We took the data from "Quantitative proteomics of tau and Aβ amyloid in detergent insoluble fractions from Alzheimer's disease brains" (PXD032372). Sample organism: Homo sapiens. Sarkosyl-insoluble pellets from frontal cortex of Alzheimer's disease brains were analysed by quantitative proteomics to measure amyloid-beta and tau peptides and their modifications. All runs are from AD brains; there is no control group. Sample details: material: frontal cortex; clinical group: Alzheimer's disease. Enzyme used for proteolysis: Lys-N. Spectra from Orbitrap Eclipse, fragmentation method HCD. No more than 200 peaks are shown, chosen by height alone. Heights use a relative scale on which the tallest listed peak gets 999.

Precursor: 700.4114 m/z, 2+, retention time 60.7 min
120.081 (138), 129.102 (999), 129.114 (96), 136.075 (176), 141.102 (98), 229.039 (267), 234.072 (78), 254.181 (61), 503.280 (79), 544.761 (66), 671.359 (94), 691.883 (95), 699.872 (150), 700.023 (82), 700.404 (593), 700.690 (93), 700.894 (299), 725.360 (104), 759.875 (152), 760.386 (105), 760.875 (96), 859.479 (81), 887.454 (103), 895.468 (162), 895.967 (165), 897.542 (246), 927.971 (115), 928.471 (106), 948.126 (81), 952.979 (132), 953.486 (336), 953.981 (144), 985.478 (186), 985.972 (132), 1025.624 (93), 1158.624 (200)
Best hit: KIGLETVGVKINE
Reliability: 90%
Mods: none
Formula: C62H110N16O20
Calculated mass: 1398.8082 Da
Mass error: +0.0 ppm
Cleavages seen: 4 of 12
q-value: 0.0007
From protein: Thioredoxin reductase 1, cytoplasmic (TXNRD1, Q16881)
Residues: 449-461
Measured neutral mass: 1398.808 Da
Peak annotations: 503.280 y4; 859.479 y8; 1158.624 y11; 1025.624 b10; 700.404 precursor^2